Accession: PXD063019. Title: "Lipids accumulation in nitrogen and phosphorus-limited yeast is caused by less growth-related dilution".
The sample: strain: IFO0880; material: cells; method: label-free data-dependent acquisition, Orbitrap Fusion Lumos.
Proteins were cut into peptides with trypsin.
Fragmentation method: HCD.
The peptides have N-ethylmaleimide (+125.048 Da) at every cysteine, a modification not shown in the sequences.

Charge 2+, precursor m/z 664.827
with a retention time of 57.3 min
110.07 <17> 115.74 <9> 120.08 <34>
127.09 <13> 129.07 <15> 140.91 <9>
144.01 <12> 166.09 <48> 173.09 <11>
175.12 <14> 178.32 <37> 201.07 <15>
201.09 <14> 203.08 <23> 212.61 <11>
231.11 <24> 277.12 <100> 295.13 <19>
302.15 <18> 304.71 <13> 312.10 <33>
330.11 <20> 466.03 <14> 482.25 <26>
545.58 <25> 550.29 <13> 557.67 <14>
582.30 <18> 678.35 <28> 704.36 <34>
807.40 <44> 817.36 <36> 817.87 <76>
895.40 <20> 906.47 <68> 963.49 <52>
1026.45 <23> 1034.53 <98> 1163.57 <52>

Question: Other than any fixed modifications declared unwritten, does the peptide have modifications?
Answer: No modifications to list.

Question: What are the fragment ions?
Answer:
ion	m/z
y2-H2O	277.12
b10	1034.53
b8	906.47
b9	963.49
b11	1163.57
y1	166.09
b7	807.40
immonium F	120.08
b6	678.35
b9(2+)	482.25
y2	295.13
b11(2+)	582.30
immonium H	110.07
internal GA	129.07
internal AE	201.09
internal AE-CO	173.09

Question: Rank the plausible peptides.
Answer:
* IGEHLQEVGAEF | almost certain, 99%

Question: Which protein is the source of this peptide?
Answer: Adenylosuccinate synthetase (AAT19DRAFT_12170, A0A2T0AFH0, Rhodotorula toruloides), residues 293 to 304 (other genes whose proteins hold it: 1).

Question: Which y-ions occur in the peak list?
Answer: y1 and y2.

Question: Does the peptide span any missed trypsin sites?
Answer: There are none.

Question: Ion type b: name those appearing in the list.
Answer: b6, b7, b8, b9, b10 and b11.